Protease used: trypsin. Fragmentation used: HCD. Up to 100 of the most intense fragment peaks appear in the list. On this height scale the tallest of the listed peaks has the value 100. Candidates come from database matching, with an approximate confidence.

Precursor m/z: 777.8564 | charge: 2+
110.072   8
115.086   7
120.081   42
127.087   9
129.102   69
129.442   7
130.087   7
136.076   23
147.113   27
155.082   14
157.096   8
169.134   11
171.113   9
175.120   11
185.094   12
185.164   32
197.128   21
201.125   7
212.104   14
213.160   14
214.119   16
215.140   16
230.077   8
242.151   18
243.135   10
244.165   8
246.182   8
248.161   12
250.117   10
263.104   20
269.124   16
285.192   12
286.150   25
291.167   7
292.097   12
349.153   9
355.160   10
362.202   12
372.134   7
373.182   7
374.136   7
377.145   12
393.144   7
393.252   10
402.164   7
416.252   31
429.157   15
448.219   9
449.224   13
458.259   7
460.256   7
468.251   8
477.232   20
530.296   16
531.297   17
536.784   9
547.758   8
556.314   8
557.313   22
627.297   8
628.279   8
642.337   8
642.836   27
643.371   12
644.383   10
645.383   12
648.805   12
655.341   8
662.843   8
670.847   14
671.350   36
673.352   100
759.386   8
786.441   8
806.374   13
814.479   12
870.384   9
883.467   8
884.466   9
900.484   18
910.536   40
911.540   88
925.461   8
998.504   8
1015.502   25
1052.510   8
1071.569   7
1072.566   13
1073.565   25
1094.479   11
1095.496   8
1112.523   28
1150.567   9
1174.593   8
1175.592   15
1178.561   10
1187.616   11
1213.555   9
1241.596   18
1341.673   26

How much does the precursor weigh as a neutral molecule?
The calculation (m/z − 1.00728) × 2 returns 1553.698 Da.

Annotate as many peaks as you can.
147.113 y1
291.167 y3
362.202 y4
477.232 y5
673.352 y7
786.441 y8
900.484 y9
1015.502 y10
1178.561 y11
263.104 b2
377.145 b3
129.102 y1-H2O
130.087 y1-NH3
655.341 y7-H2O
883.467 y9-NH3
349.153 a3
393.144 internal DNY
120.081 imm. F
136.076 imm. Y
884.466 y9-NH3 M+1

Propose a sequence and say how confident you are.
FDNYDNIPVDASGK, probability 0.99

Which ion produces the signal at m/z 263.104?
That peak, m/z 263.104, is b2: the first 2 residues (FD), charge 1+.

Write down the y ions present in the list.
y1, y3, y4, y5, y7, y8, y9, y10 and y11.

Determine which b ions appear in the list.
b2 and b3.

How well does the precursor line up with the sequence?
Since the calculated m/z is 777.8572, the error works out to -1.0 ppm.